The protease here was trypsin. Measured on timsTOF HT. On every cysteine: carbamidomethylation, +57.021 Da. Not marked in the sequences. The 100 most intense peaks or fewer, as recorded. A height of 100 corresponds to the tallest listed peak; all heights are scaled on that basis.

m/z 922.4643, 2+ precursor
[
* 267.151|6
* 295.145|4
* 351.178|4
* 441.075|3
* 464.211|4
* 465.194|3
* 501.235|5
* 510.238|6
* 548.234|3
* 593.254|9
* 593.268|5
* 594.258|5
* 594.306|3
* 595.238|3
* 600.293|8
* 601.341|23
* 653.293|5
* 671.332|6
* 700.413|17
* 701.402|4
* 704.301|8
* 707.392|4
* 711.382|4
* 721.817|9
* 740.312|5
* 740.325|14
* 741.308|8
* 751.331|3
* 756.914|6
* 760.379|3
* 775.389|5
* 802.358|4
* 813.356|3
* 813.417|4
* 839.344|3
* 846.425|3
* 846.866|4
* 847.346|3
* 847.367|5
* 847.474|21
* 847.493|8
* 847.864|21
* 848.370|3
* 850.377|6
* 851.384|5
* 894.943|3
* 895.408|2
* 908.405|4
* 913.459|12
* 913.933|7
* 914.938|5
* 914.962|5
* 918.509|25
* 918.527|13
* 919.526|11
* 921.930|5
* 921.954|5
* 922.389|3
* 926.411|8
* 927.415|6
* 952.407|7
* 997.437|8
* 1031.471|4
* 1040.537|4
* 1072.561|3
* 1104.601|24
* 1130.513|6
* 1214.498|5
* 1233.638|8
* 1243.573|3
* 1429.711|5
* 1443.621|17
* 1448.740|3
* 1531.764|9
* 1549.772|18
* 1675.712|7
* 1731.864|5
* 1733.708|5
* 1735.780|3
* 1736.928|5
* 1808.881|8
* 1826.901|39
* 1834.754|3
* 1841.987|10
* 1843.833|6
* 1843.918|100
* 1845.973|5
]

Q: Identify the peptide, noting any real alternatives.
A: FFTNTEWAFVNAAVAR - 0.99

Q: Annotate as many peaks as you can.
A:
y(6)	601.341
y(7)	700.413
y(8)	847.474
y(9)	918.509
y(10)	1104.601
y(11)	1233.638
y(13)	1448.740
y(14)	1549.772
y(14)^2+	775.389
b(2)	295.145
b(4)	510.238
b(6)	740.325
b(7)	926.411
b(8)	997.437
b(10)	1243.573
y(14)-H2O	1531.764
b(5)-H2O	593.268
b(7)-H2O	908.405
a(2)	267.151
precursor-H2O^2+	913.459
precursor-NH3^2+	913.933
precursor	1843.918
FTNT internal	464.211
b(7) M+1	927.415